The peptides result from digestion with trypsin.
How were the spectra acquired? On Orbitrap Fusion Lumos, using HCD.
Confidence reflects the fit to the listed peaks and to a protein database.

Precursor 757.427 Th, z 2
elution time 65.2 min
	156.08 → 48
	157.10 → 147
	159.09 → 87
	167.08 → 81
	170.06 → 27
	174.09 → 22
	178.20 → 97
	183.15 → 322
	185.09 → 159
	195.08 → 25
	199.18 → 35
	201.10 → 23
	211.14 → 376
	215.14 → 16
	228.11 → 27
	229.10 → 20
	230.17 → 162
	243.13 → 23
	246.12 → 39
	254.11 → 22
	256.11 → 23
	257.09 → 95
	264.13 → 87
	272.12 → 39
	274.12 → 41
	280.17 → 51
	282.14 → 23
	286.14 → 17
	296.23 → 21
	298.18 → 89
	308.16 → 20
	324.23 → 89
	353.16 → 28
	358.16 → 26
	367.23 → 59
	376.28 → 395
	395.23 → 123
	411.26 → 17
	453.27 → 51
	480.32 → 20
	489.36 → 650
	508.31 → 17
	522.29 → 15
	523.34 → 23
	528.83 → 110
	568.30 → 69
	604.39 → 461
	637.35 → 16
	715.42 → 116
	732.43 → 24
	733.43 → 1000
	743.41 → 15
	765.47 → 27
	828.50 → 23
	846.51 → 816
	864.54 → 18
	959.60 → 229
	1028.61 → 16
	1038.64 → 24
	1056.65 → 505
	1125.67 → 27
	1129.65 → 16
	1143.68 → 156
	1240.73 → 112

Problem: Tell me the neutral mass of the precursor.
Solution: 1512.839 Da, which is the difference m/z − 1.00728 multiplied by 2.

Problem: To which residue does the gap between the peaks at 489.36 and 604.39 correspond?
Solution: Spacing 115.03 -> aspartate (D), residue mass 115.03.

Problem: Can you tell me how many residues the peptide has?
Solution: 11 amino acid residues.

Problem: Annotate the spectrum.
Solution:
376.28,y1 +K[TMT6plex]
489.36,y2 +L
604.39,y3 +D
733.43,y4 +E
846.51,y5 +I
959.60,y6 +L
1056.65,y7 +P
528.83,y7++
1143.68,y8 +S
1240.73,y9 +P
274.12,b2 +WS
715.42,y4-H2O
828.50,y5-H2O
1038.64,y7-H2O
1125.67,y8-H2O
256.11,b2-H2O
353.16,b3-H2O
246.12,a2
157.10,internal-SP-CO
167.08,internal-SP-H2O
183.15,internal-PL-CO
185.09,internal-SP
211.14,internal-PL
215.14,internal-IE-CO
243.13,internal-IE
254.11,internal-SPS-H2O
264.13,internal-PSP-H2O
272.12,internal-SPS
280.17,internal-SPL-H2O
282.14,internal-PSP
298.18,internal-SPL
324.23,internal-PLI
358.16,internal-IED
395.23,internal-PSPL
411.26,internal-SPLI
453.27,internal-PLIE
508.31,internal-PSPLI
568.30,internal-PLIED
637.35,internal-PSPLIE
159.09,W immonium
230.17,intact tag

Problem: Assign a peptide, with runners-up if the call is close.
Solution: WSPSPLIEDLK[TMT6plex] (confident)